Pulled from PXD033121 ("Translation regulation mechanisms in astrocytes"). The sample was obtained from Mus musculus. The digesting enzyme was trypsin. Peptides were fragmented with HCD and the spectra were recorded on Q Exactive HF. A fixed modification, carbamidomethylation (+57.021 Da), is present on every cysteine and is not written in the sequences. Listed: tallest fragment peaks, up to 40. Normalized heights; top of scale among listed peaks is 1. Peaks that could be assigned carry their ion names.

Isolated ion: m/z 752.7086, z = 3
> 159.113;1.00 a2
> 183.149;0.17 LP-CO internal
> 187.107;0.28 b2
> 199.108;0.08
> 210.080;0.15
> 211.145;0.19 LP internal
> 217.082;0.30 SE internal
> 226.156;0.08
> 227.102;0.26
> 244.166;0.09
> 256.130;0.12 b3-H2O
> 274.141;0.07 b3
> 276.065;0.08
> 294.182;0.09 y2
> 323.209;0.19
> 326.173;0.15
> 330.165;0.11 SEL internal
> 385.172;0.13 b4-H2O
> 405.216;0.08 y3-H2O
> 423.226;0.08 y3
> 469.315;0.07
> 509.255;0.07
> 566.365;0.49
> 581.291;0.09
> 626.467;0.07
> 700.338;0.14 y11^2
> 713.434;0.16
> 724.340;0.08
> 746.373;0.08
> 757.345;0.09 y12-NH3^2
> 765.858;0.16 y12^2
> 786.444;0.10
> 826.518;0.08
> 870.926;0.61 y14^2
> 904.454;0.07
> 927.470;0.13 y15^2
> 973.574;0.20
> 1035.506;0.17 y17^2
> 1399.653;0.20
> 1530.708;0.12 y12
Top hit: SVSELPIMHQD[Dehydrated]W[Oxidation]LNGKEFK
Reliability: 25%
Other contenders: SVSELPIMH[Oxidation]QD[Dehydrated]WLNGKEFK, probability 15%
The peaks do not settle the modification site.
Precursor neutral mass: 2255.104 Da